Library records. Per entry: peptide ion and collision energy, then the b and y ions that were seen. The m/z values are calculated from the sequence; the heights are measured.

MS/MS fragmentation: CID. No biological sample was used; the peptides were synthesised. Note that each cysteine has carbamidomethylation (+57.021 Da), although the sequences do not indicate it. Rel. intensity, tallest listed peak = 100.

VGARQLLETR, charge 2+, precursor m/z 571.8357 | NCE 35
175.119 = 6 [y1]; 228.134 = 1 [b3];
276.167 = 60 [y2]; 313.193 = 3 [b6^2];
316.192 = 1 [y5^2]; 380.222 = 1 [y6^2];
384.235 = 7 [b4]; 405.209 = 5 [y3];
434.256 = 2 [b8^2]; 458.272 = 2 [y7^2];
484.780 = 51 [b9^2]; 512.294 = 2 [b5];
518.293 = 8 [y4]; 522.301 = 6 [y9^2];
625.378 = 5 [b6]; 631.377 = 5 [y5];
738.462 = 11 [b7]; 759.436 = 7 [y6];
867.505 = 100 [b8]; 915.537 = 1 [y7];
968.552 = 9 [b9]; 986.574 = 4 [y8];
1043.596 = 1 [y9]

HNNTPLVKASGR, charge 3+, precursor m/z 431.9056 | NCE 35
160.090 = 1 [y3^2]; 175.119 = 4 [y1];
232.140 = 2 [y2]; 234.104 = 3 [b4^2];
252.109 = 13 [b2]; 259.656 = 14 [y5^2];
282.630 = 11 [b5^2]; 309.190 = 9 [y6^2];
319.172 = 18 [y3]; 339.172 = 5 [b6^2];
365.732 = 3 [y7^2]; 366.152 = 3 [b3];
390.210 = 100 [y4]; 414.259 = 69 [y8^2];
464.782 = 5 [y9^2]; 467.200 = 15 [b4];
488.272 = 12 [b9^2]; 518.305 = 51 [y5];
521.804 = 28 [y10^2]; 531.788 = 3 [b10^2];
560.299 = 2 [b11^2]; 564.253 = 1 [b5];
578.825 = 88 [y11^2]; 617.373 = 18 [y6];
677.337 = 34 [b6]; 730.457 = 3 [y7];
776.405 = 24 [b7]; 827.510 = 11 [y8];
904.500 = 1 [b8]; 928.557 = 1 [y9]

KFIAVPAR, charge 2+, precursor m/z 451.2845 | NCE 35
175.119 = 3 [y1]; 246.156 = 1 [y2];
257.161 = 1 [y5^2]; 276.171 = 14 [b2];
280.184 = 1 [b5^2]; 313.703 = 1 [y6^2];
328.710 = 1 [b6^2]; 343.209 = 22 [y3];
364.229 = 1 [b7^2]; 387.237 = 2 [y7^2];
389.255 = 11 [b3]; 442.277 = 55 [y4];
460.292 = 5 [b4]; 513.314 = 53 [y5];
559.360 = 11 [b5]; 626.398 = 81 [y6];
656.413 = 1 [b6]; 727.450 = 2 [b7];
773.467 = 100 [y7]

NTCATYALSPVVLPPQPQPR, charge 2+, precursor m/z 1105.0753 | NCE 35
376.129 = 1 [b3]; 400.230 = 1 [y3];
447.166 = 1 [b4]; 497.283 = 3 [y4];
548.213 = 1 [b5]; 614.364 = 1 [y11^2];
625.342 = 1 [y5]; 711.277 = 1 [b6];
714.422 = 1 [y13^2]; 722.394 = 1 [y6];
782.314 = 1 [b7]; 819.447 = 100 [y7];
895.398 = 5 [b8]; 917.515 = 1 [y17^2];
932.531 = 14 [y8]; 982.430 = 9 [b9];
997.530 = 1 [y18^2]; 1031.600 = 4 [y9];
1048.054 = 3 [y19^2]; 1079.483 = 1 [b10];
1130.668 = 1 [y10]; 1178.551 = 1 [b11];
1227.721 = 31 [y11]; 1277.620 = 8 [b12];
1314.753 = 20 [y12]; 1390.703 = 42 [b13];
1427.837 = 6 [y13]; 1487.756 = 1 [b14];
1498.874 = 5 [y14]; 1584.809 = 1 [b15];
1661.937 = 1 [y15]; 1712.868 = 2 [b16];
1762.985 = 1 [y16]; 1809.920 = 1 [b17];
1834.022 = 1 [y17]; 1937.979 = 1 [b18];
1994.053 = 1 [y18]

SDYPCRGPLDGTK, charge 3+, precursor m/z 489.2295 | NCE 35
147.113 = 2 [y1]; 153.095 = 1 [y3^2];
203.066 = 11 [b2]; 248.160 = 1 [y2];
267.150 = 1 [y5^2]; 305.182 = 4 [y3];
344.187 = 2 [y7^2]; 366.130 = 15 [b3];
390.161 = 3 [b6^2]; 418.671 = 6 [b7^2];
420.209 = 3 [y4]; 422.238 = 28 [y8^2];
463.182 = 6 [b4]; 467.198 = 24 [b8^2];
502.253 = 7 [y9^2]; 523.740 = 2 [b9^2];
533.293 = 3 [y5]; 550.779 = 73 [y10^2];
581.253 = 6 [b10^2]; 623.213 = 7 [b5];
630.346 = 7 [y6]; 632.311 = 100 [y11^2];
660.288 = 5 [b12^2]; 687.367 = 5 [y7];
689.825 = 3 [y12^2]; 779.314 = 2 [b6];
836.336 = 1 [b7]; 933.388 = 1 [b8]

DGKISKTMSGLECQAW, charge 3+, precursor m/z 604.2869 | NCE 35
173.056 = 1 [b2]; 205.097 = 11 [y1];
251.137 = 1 [b5^2]; 276.134 = 4 [y2];
301.151 = 1 [b3]; 315.184 = 1 [b6^2];
365.708 = 1 [b7^2]; 404.193 = 1 [y3];
414.235 = 1 [b4]; 431.229 = 1 [b8^2];
474.745 = 1 [b9^2]; 501.267 = 1 [b5];
503.255 = 1 [b10^2]; 559.797 = 3 [b11^2];
564.224 = 3 [y4]; 624.319 = 9 [b12^2];
629.362 = 1 [b6]; 693.266 = 2 [y5];
699.313 = 1 [y12^2]; 704.334 = 3 [b13^2];
730.409 = 1 [b7]; 755.855 = 1 [y13^2];
768.363 = 15 [b14^2]; 803.882 = 100 [b15^2];
819.903 = 1 [y14^2]; 848.413 = 1 [y15^2];
861.450 = 1 [b8]; 863.372 = 1 [y7];
948.482 = 1 [b9]; 950.404 = 1 [y8];
1005.503 = 1 [b10]; 1081.444 = 1 [y9];
1118.587 = 1 [b11]; 1182.492 = 1 [y10];
1247.630 = 1 [b12]; 1310.587 = 1 [y11];
1407.661 = 1 [b13]

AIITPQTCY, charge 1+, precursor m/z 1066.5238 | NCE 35
298.213 = 1 [b3]; 342.112 = 1 [y2];
399.260 = 1 [b4]; 443.159 = 6 [y3];
496.313 = 1 [b5]; 571.218 = 1 [y4];
624.372 = 4 [b6]; 668.271 = 100 [y5];
725.419 = 6 [b7]; 769.319 = 38 [y6];
882.403 = 7 [y7]; 885.450 = 13 [b8];
995.487 = 1 [y8]

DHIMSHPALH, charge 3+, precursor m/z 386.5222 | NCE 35
127.050 = 1 [b2^2]; 135.084 = 1 [y2^2];
156.077 = 45 [y1]; 219.129 = 59 [y4^2];
249.112 = 4 [b4^2]; 253.093 = 51 [b2];
269.161 = 9 [y2]; 287.658 = 6 [y5^2];
292.628 = 2 [b5^2]; 331.174 = 11 [y6^2];
340.198 = 22 [y3]; 361.158 = 56 [b6^2];
366.177 = 44 [b3]; 396.695 = 14 [y7^2];
409.684 = 5 [b7^2]; 437.251 = 92 [y4];
445.203 = 25 [b8^2]; 453.237 = 100 [y8^2];
497.218 = 5 [b4]; 501.745 = 32 [b9^2];
521.766 = 4 [y9^2]; 574.310 = 4 [y5];
584.250 = 9 [b5]; 661.342 = 10 [y6];
721.309 = 8 [b6]; 792.382 = 2 [y7];
889.398 = 1 [b8]